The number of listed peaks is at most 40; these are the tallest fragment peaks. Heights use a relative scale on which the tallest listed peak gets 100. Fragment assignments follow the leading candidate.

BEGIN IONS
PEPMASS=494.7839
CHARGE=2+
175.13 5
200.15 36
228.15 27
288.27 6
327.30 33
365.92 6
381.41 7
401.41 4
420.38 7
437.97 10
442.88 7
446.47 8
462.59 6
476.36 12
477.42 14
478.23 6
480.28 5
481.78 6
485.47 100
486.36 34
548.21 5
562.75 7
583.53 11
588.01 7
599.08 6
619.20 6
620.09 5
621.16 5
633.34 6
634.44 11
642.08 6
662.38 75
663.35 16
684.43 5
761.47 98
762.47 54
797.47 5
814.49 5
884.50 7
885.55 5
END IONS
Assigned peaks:
175.13 → y1
288.27 → y2
401.41 → y3
662.38 → y5
761.47 → y6
381.41 → y6++
437.97 → y7++
228.15 → b2
327.30 → b3
814.49 → b7
684.43 → b6-NH3
797.47 → b7-NH3
200.15 → a2
485.47 → p-H2O++
663.35 → y5 13C
762.47 → y6 13C
Peptide matches:
#1 NLVNM(ox)ILR (0.99)
Modifications: oxidation on M5
Chemical formula: C42H77N13O12S
Precursor error: -0.3 ppm
Intensity explained: 71%
Source protein: Methyltransferase FkbM domain-containing protein (A0A8W8MVG8)
Protein's organism: Magallana gigas
Neutral mass: 987.553 Da
Order taken from the database: N4-M5

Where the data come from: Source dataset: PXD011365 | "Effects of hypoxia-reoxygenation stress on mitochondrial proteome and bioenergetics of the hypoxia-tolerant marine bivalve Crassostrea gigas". The sample was obtained from Magallana gigas. Sample details: material: gill mitochondria; extract: phosphoprotein-enriched mitochondrial proteins. Protein cleavage by trypsin. Fragment masses are of low resolution, good to about 0.5 m/z.